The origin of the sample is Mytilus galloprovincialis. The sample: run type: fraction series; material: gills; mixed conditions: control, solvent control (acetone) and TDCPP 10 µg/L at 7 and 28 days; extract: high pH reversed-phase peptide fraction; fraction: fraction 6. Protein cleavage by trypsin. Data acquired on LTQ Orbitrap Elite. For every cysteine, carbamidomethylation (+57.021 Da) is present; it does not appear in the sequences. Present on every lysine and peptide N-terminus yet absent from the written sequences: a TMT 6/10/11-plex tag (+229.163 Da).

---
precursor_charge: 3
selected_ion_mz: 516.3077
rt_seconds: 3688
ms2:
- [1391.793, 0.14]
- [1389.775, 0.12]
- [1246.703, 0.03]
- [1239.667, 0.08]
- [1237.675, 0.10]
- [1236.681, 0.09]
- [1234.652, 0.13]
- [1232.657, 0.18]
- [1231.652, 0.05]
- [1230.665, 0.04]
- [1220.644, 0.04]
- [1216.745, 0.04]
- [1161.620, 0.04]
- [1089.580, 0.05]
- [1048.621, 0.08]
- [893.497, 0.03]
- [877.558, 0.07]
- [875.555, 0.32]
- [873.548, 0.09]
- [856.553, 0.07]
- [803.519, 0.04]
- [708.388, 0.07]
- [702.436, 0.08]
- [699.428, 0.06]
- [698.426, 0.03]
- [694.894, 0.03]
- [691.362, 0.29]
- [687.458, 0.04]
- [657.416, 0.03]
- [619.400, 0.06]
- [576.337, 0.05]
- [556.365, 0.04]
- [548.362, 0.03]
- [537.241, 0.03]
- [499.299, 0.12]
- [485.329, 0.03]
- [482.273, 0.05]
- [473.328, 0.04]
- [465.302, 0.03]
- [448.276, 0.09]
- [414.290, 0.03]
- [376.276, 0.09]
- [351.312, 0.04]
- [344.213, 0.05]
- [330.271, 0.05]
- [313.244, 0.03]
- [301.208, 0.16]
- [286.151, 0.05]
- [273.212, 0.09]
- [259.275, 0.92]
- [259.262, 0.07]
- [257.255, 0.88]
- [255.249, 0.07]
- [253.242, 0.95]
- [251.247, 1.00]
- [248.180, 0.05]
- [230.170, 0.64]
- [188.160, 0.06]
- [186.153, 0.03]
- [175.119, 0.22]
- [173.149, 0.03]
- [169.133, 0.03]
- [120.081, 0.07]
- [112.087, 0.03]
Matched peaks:
112.087  R-NH3 immonium
120.081  F immonium
175.119  y1
230.170  whole tag
273.212  a1
286.151  y2-NH3
301.208  b1
448.276  b2
482.273  y4-NH3
499.299  y4
576.337  b3
691.362  b4
856.553  y5
1048.621  b5
1246.703  y8
Ranking:
* AFQDKPVQR (99%)
Modifications: only the fixed ones | Calculated monoisotopic mass: 1545.9033 Da | Error: -1.3 ppm | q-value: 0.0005 | Residues whose order the peaks leave open: P6-Q8